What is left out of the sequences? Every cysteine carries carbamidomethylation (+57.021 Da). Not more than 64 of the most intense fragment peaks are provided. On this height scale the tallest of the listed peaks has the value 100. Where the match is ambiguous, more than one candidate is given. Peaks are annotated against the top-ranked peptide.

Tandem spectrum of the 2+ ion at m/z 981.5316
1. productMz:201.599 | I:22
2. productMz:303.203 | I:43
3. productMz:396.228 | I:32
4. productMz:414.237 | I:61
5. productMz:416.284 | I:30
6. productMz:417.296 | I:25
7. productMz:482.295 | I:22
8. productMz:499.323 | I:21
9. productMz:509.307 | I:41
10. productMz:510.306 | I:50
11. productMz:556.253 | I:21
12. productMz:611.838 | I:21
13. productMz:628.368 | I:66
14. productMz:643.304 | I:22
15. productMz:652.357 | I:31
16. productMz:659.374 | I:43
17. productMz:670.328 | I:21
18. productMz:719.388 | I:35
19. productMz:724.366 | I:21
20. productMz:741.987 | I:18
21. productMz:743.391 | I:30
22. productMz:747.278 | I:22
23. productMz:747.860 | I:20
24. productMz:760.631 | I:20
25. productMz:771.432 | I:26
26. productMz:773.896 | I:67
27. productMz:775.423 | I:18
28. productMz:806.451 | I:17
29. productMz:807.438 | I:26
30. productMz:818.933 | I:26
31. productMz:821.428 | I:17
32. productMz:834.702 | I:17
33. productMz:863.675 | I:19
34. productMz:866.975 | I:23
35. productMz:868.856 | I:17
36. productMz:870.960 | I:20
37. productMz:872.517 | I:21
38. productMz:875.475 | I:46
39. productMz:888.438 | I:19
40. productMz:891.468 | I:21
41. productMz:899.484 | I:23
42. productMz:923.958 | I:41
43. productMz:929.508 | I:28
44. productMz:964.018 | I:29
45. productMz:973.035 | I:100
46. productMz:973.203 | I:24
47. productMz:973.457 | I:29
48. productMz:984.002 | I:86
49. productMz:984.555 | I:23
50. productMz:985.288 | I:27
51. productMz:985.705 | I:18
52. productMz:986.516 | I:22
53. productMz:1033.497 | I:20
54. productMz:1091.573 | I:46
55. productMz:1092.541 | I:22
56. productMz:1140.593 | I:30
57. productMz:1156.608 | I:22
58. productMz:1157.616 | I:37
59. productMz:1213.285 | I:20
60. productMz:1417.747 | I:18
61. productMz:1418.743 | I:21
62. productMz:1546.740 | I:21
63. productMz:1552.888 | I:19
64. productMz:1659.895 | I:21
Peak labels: 303.20 [y3], 396.23 [b4-18], 414.24 [b4], 416.28 [y4], 509.31 [b5-18], 628.37 [b6], 652.36 [b12^2+], 659.37 [y6], 743.39 [b7], 773.90 [b14^2+], 806.45 [y7], 821.43 [b15-18^2+], 870.96 [b16-18^2+], 899.48 [b17-18^2+], 973.04 [p-17^2+], 1091.57 [y10], 1156.61 [b11], 1417.75 [b13], 1418.74 [y13-17]
Sequence: NVLSLTDKGEVFNELVGK
Match probability: 99%
Modifications: none
Molecular formula: C87H144N22O29
Precursor mass error: +0.9 ppm
Matched intensity: 39%
Cleavages seen: 9 of 17
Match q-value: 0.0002
Residues whose order the peaks leave open: N1-S4, L5-T6, G9-V11, V16-K18

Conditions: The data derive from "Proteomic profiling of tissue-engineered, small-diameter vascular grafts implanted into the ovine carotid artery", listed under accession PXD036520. Sample origin: Ovis aries. Proteins were subjected to digestion with trypsin. Spectra from timsTOF Pro.